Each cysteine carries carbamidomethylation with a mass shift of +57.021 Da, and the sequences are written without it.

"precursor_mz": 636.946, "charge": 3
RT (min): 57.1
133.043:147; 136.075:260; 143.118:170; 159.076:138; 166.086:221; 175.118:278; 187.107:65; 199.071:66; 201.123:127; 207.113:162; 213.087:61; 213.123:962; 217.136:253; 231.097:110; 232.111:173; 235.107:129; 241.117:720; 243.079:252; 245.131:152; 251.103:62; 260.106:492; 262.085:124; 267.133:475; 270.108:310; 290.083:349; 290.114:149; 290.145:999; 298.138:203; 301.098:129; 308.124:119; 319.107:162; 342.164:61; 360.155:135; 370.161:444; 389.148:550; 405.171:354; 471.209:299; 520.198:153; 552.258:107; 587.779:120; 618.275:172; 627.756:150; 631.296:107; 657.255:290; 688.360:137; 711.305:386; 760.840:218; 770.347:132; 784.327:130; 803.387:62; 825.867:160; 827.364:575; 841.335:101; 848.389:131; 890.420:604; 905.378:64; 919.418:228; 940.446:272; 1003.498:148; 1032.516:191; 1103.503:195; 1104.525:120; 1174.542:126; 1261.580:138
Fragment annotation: 133.043 [imm(C(cam))], 136.075 [imm(Y)], 175.118 [y1], 232.111 [a2], 260.106 [b2], 290.145 [y2], 301.098 [int CSA-H2O], 319.107 [int CSA], 389.148 [b3], 405.171 [y3], 520.198 [y4], 552.258 [y9 2+], 587.779 [y10 2+], 631.296 [y11 2+], 657.255 [y5], 711.305 [y12 2+], 760.840 [y13 2+], 770.347 [y6], 827.364 [y7], 905.378 [y15 2+], 940.446 [y8], 1103.503 [y9], 1174.542 [y10], 1261.580 [y11]
Proposed peptides:
1) VCEVCSAYLGLHDN(deam)DR, probability 99%
Modifications: deamidation on N14; Formula: C78H121N23O29S2; Share of listed intensity explained: 43%; Bond coverage: 15 of 15; Precursor neutral mass: 1907.816 Da; Residues whose order the peaks leave open: none

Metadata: The sample under study is from Homo sapiens. The sample: strain: K562; treatment: none (nuclear proteome); extract: nuclear extract, FASP digest; method: label-free, SAX fractionation; fraction: SAX pH 3. Proteolysis: trypsin. Peptides were fragmented with HCD.